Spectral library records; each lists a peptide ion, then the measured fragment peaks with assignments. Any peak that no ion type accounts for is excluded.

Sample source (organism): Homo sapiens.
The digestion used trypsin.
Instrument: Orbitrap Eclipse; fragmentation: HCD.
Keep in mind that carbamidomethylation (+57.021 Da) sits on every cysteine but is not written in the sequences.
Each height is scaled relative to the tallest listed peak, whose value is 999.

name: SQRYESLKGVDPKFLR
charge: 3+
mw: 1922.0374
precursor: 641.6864
      m/z INTENSITY       ion
=============================
  120.080       252    imm(F)
  136.075        95    imm(Y)
  175.118       108        y1
  330.713       273      y5^2
  435.274        75        y3
  466.271        98      y8^2
  525.268       102      b9^2
  530.322        78      y9^2
  574.805       105     b10^2
  623.313       204  b11-18^2
  632.320       507     b11^2
  635.687        73 precursor-18^3
  636.012       169 precursor-17^3
  660.419       999        y5
  664.304        89        b5
  775.445       172        y6
  836.424       195        a7
  864.419       440        b7
  874.519        78        y7
  931.534       400        y8
  992.517       113        b8
 1263.629       138       b11
 1264.630       157  b11 iso1
$$$$
Estimated confidence: 0.99